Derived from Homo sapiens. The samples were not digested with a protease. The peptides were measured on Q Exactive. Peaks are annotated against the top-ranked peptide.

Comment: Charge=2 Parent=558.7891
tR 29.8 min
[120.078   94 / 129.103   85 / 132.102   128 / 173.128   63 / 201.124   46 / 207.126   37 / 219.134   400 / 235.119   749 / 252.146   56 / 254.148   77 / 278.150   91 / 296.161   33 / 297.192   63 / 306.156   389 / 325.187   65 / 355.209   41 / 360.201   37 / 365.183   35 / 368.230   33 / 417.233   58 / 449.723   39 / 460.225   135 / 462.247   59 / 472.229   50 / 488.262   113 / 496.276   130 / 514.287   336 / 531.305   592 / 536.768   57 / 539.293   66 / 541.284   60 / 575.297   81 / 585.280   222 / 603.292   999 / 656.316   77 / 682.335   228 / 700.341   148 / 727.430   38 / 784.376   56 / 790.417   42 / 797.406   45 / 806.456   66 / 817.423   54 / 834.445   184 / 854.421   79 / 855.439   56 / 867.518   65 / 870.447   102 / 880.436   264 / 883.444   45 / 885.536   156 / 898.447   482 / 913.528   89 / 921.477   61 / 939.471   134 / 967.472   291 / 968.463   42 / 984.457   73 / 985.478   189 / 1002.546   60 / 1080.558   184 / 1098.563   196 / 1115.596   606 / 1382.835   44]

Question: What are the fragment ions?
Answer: y1 +L (132.102); y2 +S (219.134); y4 +PT (417.233); y5 +P (514.287); b5 (603.292); b6 +P (700.341); b8 +PT (898.447); b8++ (449.723); b9 +S (985.478); y2-H2O (201.124); y5-H2O (496.276); b5-CH4SO (539.293); b5-H2O (585.280); b6-H2O (682.335); b8-CH4SO (834.445); b8-H2O (880.436); b9-CH4SO (921.477); b9-H2O (967.472); a5 (575.297); a8 (870.447); TPP-H2O internal (278.150); TPP internal (296.161)

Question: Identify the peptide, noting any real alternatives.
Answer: RPM[+15.9949]TTPPTSL (99%)

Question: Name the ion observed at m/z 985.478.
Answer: At m/z 985.478: b9, corresponding to the first 9 residues (RPMTTPPTS), charge 1+.